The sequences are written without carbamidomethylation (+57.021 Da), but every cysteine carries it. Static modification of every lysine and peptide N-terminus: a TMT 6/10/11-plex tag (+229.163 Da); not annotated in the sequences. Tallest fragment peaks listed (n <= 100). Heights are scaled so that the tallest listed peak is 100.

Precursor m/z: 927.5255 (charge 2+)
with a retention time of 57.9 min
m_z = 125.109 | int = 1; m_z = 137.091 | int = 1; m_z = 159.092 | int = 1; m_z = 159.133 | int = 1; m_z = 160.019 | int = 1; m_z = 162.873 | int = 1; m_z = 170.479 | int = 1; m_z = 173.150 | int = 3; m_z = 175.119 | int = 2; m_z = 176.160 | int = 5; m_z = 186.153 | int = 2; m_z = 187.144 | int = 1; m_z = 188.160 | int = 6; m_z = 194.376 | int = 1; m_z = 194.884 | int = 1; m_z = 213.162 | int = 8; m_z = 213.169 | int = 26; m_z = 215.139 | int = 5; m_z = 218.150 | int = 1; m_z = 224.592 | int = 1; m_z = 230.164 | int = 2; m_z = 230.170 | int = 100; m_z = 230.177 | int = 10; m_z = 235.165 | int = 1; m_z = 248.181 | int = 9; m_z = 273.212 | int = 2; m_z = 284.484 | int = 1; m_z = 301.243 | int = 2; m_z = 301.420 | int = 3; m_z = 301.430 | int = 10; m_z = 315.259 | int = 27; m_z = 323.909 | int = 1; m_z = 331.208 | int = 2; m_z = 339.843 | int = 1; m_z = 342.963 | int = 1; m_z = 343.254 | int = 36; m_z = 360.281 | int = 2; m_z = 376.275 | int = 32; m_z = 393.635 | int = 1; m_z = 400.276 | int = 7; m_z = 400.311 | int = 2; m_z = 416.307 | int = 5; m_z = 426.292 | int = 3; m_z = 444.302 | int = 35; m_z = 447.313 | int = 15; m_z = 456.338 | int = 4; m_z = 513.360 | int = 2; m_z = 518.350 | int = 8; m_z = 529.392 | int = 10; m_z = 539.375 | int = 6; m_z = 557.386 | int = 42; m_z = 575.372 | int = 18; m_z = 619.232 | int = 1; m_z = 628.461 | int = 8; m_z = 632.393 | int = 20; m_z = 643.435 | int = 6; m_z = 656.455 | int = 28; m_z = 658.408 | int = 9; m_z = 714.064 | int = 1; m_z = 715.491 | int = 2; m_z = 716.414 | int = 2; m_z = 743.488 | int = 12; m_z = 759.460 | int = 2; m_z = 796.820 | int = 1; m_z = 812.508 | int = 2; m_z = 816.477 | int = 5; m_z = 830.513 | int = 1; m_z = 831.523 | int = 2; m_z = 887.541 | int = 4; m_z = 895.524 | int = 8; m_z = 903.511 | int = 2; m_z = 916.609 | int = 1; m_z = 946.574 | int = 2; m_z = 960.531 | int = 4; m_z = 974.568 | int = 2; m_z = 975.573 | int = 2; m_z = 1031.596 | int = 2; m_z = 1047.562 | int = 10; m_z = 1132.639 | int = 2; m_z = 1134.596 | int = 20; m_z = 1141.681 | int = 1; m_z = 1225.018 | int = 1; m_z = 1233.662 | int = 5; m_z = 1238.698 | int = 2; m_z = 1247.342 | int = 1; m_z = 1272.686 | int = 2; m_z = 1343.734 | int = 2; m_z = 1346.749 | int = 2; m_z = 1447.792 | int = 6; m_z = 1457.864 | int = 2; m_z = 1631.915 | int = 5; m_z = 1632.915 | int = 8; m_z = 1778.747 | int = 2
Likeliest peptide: ITLVSSGSGTM[Oxidation]GAAK
Conf.: confident, 99%
Modified residues: oxidation on M11 | Error: +1.6 ppm | Intensity explained: 72% | Cleavages seen: 14 of 14 | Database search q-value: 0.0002 | From protein: Flotillin-1 (Flot1, O08917) | Taxon: Mus musculus | Measured neutral mass: 1853.036 Da
Peaks accounted for:
* 230.17 = tag ion
* 557.39 = b3
* 343.25 = b1
* 444.30 = b2
* 376.28 = y1
* 656.46 = b4
* 315.26 = a1
* 1134.60 = y11-CH4SO
* 575.37 = y4
* 447.31 = y2
* 743.49 = b5
* 1047.56 = y10-CH4SO
* 529.39 = a3
* 658.41 = y5-CH4SO
* 628.46 = a4
* 518.35 = y3
* 895.52 = precursor-CH4SO²⁺
* 539.38 = b3-H2O
* 1447.79 = y14-CH4SO
* 215.14 = int TL
* 816.48 = y7-CH4SO
* 1233.66 = y12-CH4SO
* 416.31 = a2
* 887.54 = b7
* 960.53 = y9-CH4SO
* 426.29 = b2-H2O
* 1132.64 = b10
* 946.57 = a8
* 715.49 = a5
* 1346.75 = y13-CH4SO
* 759.46 = y6-CH4SO
* 1031.60 = b9
* 975.57 = b8 M+1
* 903.51 = y8-CH4SO
* 1343.73 = b13-CH4SO
* 974.57 = b8
* 812.51 = b6-H2O
* 830.51 = b6
* 187.14 = int TL-CO

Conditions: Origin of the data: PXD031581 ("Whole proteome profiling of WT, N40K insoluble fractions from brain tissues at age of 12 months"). This sample is of Mus musculus origin. Sample conditions: run type: fraction series; material: hippocampus; time: 12 months of age; extract: RIPA-insoluble fraction (8 M urea, 2% SDS); tmt mix: wild type and N40K transgenic; fraction: 30. The proteins underwent trypsin digestion. Instrument: Q Exactive HF (fragmentation by HCD).